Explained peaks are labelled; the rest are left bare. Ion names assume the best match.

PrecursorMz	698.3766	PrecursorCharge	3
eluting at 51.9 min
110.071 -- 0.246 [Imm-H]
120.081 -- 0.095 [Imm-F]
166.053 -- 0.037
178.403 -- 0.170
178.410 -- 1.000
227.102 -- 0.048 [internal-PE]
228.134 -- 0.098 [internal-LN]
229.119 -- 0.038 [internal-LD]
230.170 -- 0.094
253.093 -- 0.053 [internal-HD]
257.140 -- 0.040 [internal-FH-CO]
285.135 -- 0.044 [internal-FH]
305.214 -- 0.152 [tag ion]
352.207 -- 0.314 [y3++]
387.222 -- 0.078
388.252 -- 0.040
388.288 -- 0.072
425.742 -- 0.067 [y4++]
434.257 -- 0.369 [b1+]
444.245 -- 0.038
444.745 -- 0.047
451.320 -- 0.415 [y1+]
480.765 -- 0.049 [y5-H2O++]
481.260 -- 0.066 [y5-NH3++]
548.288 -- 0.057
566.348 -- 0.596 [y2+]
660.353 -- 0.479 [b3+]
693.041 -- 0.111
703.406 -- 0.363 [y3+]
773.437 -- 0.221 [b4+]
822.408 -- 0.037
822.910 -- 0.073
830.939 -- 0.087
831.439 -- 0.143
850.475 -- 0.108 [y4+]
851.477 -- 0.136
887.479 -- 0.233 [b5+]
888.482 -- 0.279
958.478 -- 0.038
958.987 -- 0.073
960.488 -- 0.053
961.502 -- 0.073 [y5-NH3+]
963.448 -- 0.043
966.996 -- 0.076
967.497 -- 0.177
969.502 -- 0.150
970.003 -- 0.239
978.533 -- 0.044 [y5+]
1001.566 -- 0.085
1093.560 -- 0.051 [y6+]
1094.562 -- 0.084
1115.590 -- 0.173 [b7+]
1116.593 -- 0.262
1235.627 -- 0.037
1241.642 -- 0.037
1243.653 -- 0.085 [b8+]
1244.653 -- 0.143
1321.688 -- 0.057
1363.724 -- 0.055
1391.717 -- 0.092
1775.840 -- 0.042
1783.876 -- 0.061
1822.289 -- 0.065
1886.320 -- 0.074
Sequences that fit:
#1 (+304.21)-T(+27.99)PELNLDQFHDK(+304.21): very likely
PTMs: a TMTpro tag on the N-terminus, formylation on T1 and a TMTpro tag on K12; Molecular formula: C81[13C]14H147N19[15N]4O29; Calculated monoisotopic mass: 2092.1086 Da; Precursor error: -0.3 ppm; Matched intensity: 50%; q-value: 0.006; Protein's organism: Homo sapiens

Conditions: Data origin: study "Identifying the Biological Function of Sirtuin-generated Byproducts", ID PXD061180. Source organism: Homo sapiens. Experimental condition: strain: HCT116; material: cell lysate; extract: soluble fraction after 48-58 °C heat gradient; multiplexed treatments: water control, O-acetyl-ADP-ribose, ADP-ribose, nicotinamide, NAD, AMP (1 mM each). Peptides were generated by digestion with trypsin. Peptides were fragmented with HCD and the spectra were recorded on Orbitrap Fusion Lumos.